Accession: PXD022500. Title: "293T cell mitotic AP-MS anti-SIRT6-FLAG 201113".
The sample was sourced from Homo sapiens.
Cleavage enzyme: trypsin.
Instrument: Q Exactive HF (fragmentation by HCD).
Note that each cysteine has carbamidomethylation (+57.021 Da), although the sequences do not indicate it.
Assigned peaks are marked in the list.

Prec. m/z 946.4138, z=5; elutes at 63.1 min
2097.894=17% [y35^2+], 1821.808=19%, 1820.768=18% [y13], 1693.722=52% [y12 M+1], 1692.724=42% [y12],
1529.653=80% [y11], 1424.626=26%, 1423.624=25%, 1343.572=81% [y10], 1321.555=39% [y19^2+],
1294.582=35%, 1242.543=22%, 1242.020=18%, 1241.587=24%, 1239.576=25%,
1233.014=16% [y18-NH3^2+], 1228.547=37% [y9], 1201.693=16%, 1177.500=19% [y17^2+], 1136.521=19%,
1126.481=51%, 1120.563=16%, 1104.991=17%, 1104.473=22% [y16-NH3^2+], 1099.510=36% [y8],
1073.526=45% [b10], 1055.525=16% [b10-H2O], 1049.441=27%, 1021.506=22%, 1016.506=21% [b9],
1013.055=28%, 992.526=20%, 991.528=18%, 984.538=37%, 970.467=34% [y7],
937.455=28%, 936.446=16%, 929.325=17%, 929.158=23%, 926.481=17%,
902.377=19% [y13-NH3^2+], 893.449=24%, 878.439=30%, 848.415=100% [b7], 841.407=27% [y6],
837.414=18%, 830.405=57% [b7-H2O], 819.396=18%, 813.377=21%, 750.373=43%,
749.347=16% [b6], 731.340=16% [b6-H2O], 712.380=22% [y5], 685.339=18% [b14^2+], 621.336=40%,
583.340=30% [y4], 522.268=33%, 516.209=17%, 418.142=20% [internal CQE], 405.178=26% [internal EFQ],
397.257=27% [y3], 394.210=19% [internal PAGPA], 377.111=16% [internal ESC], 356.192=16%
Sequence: EKEFQSVPAGPAGAVESCEICQEQFEQYWDEEEEEWHLK 99%
Explained intensity: 54%
Cleavages seen: 19 of 38
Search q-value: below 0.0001
Protein match: Pre-mRNA cleavage complex 2 protein Pcf11 (PCF11, O94913)
Protein positions: 1426-1464
Species: Homo sapiens